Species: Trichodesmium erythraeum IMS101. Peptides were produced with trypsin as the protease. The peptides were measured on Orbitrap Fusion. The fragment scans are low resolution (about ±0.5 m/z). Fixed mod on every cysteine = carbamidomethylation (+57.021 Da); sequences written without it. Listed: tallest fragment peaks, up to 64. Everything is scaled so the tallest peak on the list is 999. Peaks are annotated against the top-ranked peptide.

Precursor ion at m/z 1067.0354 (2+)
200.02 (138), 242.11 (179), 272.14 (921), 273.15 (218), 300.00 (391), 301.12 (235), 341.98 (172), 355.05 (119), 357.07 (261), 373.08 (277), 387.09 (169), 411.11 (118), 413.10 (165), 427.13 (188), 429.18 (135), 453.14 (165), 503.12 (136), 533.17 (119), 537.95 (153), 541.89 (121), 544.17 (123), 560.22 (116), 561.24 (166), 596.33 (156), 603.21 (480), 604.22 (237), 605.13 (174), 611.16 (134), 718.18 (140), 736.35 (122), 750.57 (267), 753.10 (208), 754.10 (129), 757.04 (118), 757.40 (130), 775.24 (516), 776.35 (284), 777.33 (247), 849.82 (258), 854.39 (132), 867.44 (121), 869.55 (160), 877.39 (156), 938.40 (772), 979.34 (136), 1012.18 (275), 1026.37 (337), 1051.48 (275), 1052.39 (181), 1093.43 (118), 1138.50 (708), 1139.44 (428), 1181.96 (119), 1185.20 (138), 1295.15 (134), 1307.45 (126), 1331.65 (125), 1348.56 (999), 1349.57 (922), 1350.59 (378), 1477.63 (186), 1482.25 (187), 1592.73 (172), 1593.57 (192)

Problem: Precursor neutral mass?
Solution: M = (m/z − 1.00728) × 2 = 2132.056 Da.

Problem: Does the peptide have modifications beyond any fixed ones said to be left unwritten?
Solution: No.

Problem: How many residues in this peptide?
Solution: The peptide has 18 residues.

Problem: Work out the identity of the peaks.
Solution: 603.21 [y5], 718.18 [y6 +D], 775.24 [y7 +G], 938.40 [y8 +Y], 1051.48 [y9 +I], 1138.50 [y10 +S], 1348.56 [y12 +PI], 1477.63 [y13 +E], 1592.73 [y14 +D], 300.00 [b2 +WI], 413.10 [b3 +L], 387.09 [y3-NH3], 1331.65 [y12-NH3], 272.14 [a2], 854.39 [a7], 757.40 [a6 or y7-H2O], 604.22 [y5 iso1], 776.35 [y7 iso1], 1052.39 [y9 iso1], 1139.44 [y10 iso1], 1349.57 [y12 iso1], 1593.57 [y14 iso1]

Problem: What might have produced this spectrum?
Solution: WILQDEPISIYGDAQQTR
Posterior probability: 99%
Competing matches: none

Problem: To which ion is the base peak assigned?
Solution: That peak, m/z 1348.56, is y12: the last 12 residues (PISIYGDAQQTR), charge 1+.

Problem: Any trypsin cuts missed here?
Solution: The peptide contains none.

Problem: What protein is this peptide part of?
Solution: NAD-dependent epimerase/dehydratase (Tery_2514, Q111V4), residues 198 to 215.